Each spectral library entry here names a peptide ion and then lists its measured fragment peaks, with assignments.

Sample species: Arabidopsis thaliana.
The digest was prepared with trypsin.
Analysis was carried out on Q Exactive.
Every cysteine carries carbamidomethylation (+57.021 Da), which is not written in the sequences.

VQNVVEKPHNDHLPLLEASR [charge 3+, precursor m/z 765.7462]
<pre>
	342.176,177 "b3"
	441.246,93 "b4"
	555.281,115
	575.310,46 "y5"
	587.284,271
	616.314,30
	635.268,35
	642.823,23
	685.352,73
	687.351,43
	690.040,48 "y18 3+"
	699.349,84 "b12 2+"
	701.370,92 "y12 2+"
	714.330,33 "internal PHNDHL"
	724.853,114
	727.062,120
	733.860,405
	737.048,26
	741.896,119
	749.898,529 "y13 2+"
	755.882,147 "b13 2+"
	756.858,319
	785.451,900 "y7"
	804.935,38 "y14-H2O 2+"
	813.935,213 "y14 2+"
	820.392,31
	869.458,118 "y15-H2O 2+"
	878.456,197 "y15 2+"
	898.542,120 "y8"
	918.983,66 "y16-H2O 2+"
	927.995,751 "y16 2+"
	957.441,42
	971.481,52
	977.533,219 "y17 2+"
	1026.041,151 "y18-NH3 2+"
	1034.553,999 "y18 2+"
	1070.547,37
	1090.545,51
	1108.548,220
	1150.625,57 "y10"
	1173.559,296
	1264.648,100 "y11"
	1498.778,662 "y13"
</pre>
Chance of being right: 99%

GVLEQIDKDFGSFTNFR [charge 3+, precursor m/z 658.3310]
<pre>
	371.178,191
	436.231,158 "y3"
	472.275,92
	515.334,63
	520.263,52
	537.280,527 "y4"
	563.258,45
	573.337,52
	583.274,90
	600.307,90
	609.805,205 "y10 2+"
	618.364,112
	630.371,77
	640.373,27 "b6"
	667.315,283 "y11 2+"
	684.348,491 "y5"
	693.309,39
	698.423,462
	701.394,231
	707.393,26
	711.332,74
	714.848,75 "y12-H2O 2+"
	719.348,36
	723.854,220 "y12 2+"
	729.345,98
	741.391,73
	753.367,54 "y6-H2O"
	764.416,79
	769.865,144
	771.383,526 "y6"
	778.879,705 "y13-H2O 2+"
	781.381,45
	785.421,151
	787.882,268 "y13 2+"
	793.376,36
	810.387,143 "y7-H2O"
	833.435,109
	834.401,145
	842.425,123
	843.407,386 "y14-H2O 2+"
	845.488,106
	852.404,436 "y14 2+"
	887.478,219
	899.937,115 "b16 2+"
	908.949,444 "y15 2+"
	924.441,147
	957.461,84 "y8-H2O"
	975.469,835 "y8"
	980.499,75 "b9-H2O"
	988.522,148
	998.517,402 "b9"
	1023.506,56
	1072.479,114 "y9-H2O"
	1085.546,116
	1090.499,999 "y9"
	1102.570,439
	1201.593,80
	1218.598,302 "y10"
	1315.608,120 "y11-H2O"
	1333.621,775 "y11"
	1446.697,257 "y12"
</pre>
Chance of being right: 99%

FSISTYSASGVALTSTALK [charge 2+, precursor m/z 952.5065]
<pre>
	495.311,77
	506.286,67
	519.315,102 "y5"
	589.325,63
	605.355,70
	620.367,173 "y6"
	689.399,151
	706.404,86
	733.452,120 "y7"
	788.465,110
	804.484,300 "y8"
	853.511,86
	934.576,145
	960.577,309 "y10"
	1047.610,555 "y11"
	1118.646,490 "y12"
	1205.679,999 "y13"
	1368.742,721 "y14"
	1469.796,384 "y15"
	1556.829,644 "y16"
</pre>
Chance of being right: 99%